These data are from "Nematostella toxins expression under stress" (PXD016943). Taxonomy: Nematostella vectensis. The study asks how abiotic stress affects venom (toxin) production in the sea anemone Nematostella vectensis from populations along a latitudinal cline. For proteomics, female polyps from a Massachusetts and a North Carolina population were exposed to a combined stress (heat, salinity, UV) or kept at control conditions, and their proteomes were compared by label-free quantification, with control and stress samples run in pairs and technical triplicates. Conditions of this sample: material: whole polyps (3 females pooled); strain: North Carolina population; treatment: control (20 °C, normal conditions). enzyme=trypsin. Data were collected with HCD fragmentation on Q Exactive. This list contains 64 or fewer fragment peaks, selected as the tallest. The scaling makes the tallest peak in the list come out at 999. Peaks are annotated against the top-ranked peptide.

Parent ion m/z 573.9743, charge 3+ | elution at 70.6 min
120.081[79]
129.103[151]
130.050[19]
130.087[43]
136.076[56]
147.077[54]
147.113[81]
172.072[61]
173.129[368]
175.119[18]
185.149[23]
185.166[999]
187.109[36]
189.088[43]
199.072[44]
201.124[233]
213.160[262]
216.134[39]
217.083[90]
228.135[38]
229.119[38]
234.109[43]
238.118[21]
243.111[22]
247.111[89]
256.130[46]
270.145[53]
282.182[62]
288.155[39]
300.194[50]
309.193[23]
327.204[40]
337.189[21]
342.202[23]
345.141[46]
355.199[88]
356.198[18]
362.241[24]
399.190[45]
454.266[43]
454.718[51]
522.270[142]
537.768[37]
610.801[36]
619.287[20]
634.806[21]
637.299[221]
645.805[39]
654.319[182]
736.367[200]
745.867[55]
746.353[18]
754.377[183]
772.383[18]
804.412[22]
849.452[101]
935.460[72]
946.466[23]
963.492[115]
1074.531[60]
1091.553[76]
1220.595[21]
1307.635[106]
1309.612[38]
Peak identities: 147.113 (y1 +K); 362.241 (y3 +SK); 522.270 (y4 +C(cam)); 637.299 (y5 +D); 736.367 (y6 +V); 849.452 (y7 +L); 963.492 (y8 +N); 1091.553 (y9 +Q); 1220.595 (y10 +E); 610.801 (y10^2); 1307.635 (y11 +S); 654.319 (y11^2); 754.377 (y13^2 +SL); 213.160 (b2 +LV); 300.194 (b3 +S); 129.103 (y1-H2O); 130.087 (y1-NH3); 619.287 (y5-H2O); 946.466 (y8-NH3); 1074.531 (y9-NH3); 537.768 (y9-NH3^2); 645.805 (y11-NH3^2); 745.867 (y13-NH3^2); 282.182 (b3-H2O); 185.166 (a2); 173.129 (internal-SL-CO); 187.109 (internal-VS); 189.088 (internal-SE-CO); 199.072 (internal-SE-H2O); 201.124 (internal-SL); 216.134 (internal-SK); 217.083 (internal-SE); 228.135 (internal-NL); 243.111 (internal-QN); 270.145 (internal-SLS-H2O); 288.155 (internal-SLS); 327.204 (internal-NLV); 345.141 (internal-SEQ)
Hits:
1. LVSLSEQNLVDC(cam)SKK | 0.99
PTMs: carbamidomethylation on C12 | Molecular formula: C72H126N20O26S | Precursor mass error: +8.0 ppm | Cleavages seen: 12 of 14 | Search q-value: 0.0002 | Source protein: Cathepsin L (NEMVEDRAFT_v1g180651, A7RPY5) | Location: 153-167 | Species: Nematostella vectensis | Neutral mass: 1718.901 Da